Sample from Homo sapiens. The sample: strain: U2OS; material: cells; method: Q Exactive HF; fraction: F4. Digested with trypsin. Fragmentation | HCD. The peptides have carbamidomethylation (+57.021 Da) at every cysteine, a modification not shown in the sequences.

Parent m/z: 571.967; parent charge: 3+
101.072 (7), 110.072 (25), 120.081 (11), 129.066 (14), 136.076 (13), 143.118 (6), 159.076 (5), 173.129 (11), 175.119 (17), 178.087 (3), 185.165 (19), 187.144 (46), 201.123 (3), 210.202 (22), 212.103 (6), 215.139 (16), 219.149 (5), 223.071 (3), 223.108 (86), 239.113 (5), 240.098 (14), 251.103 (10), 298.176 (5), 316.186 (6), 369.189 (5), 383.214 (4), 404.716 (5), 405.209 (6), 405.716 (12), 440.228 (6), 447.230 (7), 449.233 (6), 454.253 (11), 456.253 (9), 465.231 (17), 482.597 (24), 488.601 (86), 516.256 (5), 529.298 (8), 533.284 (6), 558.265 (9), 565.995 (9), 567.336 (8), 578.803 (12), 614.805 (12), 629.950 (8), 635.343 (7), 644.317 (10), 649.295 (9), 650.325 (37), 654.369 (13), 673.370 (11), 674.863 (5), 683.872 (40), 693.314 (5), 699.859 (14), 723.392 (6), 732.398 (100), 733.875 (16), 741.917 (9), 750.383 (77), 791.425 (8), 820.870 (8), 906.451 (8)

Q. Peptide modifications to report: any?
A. None.

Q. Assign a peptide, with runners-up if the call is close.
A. {"SYPPLHLDHSLAAHR": 0.99}

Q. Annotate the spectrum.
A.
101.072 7 ?
110.072 25 Imm-H
120.081 11 ?
129.066 14 ?
136.076 13 Imm-Y
143.118 6 ?
159.076 5 ?
173.129 11 ?
175.119 17 y1
178.087 3 ?
185.165 19 ?
187.144 46 ?
201.123 3 ?
210.202 22 ?
212.103 6 ?
215.139 16 ?
219.149 5 ?
223.071 3 ?
223.108 86 a2
239.113 5 ?
240.098 14 ?
251.103 10 b2
298.176 5 ?
316.186 6 ?
369.189 5 ?
383.214 4 y3
404.716 5 ?
405.209 6 ?
405.716 12 ?
440.228 6 ?
447.230 7 ?
449.233 6 ?
454.253 11 y4
456.253 9 y12 3+
465.231 17 ?
482.597 24 ?
488.601 86 y13 3+
516.256 5 ?
529.298 8 ?
533.284 6 ?
558.265 9 ?
565.995 9 ?
567.336 8 y5
578.803 12 y10 2+
614.805 12 ?
629.950 8 ?
635.343 7 y11 2+
644.317 10 ?
649.295 9 ?
650.325 37 ?
654.369 13 y6
673.370 11 int PPLHLD
674.863 5 y12-H2O 2+
683.872 40 y12 2+
693.314 5 ?
699.859 14 ?
723.392 6 y13-H2O 2+
732.398 100 y13 2+
733.875 16 ?
741.917 9 ?
750.383 77 ?
791.425 8 y7
820.870 8 ?
906.451 8 y8